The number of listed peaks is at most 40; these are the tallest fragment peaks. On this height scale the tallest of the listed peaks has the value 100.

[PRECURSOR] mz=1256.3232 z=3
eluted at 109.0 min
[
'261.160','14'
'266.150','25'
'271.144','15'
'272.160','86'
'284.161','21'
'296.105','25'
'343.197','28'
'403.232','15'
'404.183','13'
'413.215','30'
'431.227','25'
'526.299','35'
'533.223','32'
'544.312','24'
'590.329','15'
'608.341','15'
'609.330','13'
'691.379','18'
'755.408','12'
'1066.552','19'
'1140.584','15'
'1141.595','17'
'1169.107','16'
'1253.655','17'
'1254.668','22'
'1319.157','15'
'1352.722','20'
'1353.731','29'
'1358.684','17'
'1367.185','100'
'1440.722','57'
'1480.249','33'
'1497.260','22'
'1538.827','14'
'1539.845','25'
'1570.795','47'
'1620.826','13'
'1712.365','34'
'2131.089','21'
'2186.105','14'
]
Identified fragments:
1319.157	y23(2+)
1620.826	y28(2+)
272.160	b3 +TVA
343.197	b4 +A
1358.684	y24-H2O(2+)
608.341	b7-H2O
755.408	b8-H2O
What it could be:
1. TVAAPSVFIFPPSDEQLK(me3)SGTASVVC(cam)LLNNFYPR, 0.25

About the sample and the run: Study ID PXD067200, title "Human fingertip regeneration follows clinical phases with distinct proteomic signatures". The sample originates from Homo sapiens. Human fingertip amputations were treated with a silicone finger cap with a reservoir from which wound fluid was collected at regular intervals during regeneration. Wound fluid proteomes were profiled by gel-based LC-MS/MS to characterize four clinically defined regeneration phases (coagulation, hypergranulation, proliferation, epithelialization). Each wound fluid sample was separated on a gel and cut into several regions that were measured separately. The digesting enzyme was trypsin. MS used: Q Exactive HF.